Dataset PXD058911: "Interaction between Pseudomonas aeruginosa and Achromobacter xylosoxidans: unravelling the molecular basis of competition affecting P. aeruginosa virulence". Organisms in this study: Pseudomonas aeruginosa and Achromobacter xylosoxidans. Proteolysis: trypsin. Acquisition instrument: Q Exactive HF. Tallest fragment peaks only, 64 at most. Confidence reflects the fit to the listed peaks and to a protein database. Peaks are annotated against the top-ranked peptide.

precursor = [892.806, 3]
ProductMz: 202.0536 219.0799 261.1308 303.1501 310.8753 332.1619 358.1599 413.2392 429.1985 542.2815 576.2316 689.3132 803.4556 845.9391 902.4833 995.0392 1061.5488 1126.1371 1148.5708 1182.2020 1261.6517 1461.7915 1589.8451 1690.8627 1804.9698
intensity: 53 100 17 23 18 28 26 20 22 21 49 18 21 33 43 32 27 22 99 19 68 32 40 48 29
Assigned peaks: 219.0799 (b2); 332.1619 (b3); 358.1599 (internal-LED); 413.2392 (internal-DIAI); 429.1985 (internal-EDIA); 576.2316 (b5); 689.3132 (b6); 803.4556 (y7); 845.9391 (y16²⁺); 902.4833 (y17²⁺); 1061.5488 (y9); 1148.5708 (y10); 1261.6517 (y11); 1461.7915 (y13); 1589.8451 (y15); 1690.8627 (y16)
Match: AM[Oxidation]LEDIAILTGATVISEETGKQLEK [99%]
Modifications: oxidation on M2; Calculated monoisotopic mass: 2675.3939 Da; Explained intensity: 74%; Bond coverage: 12 of 24; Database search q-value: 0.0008; Protein: Chaperonin GroEL (groEL, A0A1R1JRB9); Location: 287-311; Species: Alcaligenes xylosoxydans; Order taken from the database: A1-M2, E4-D5, A7-I8, G11-A12, T13-V14, T19-K25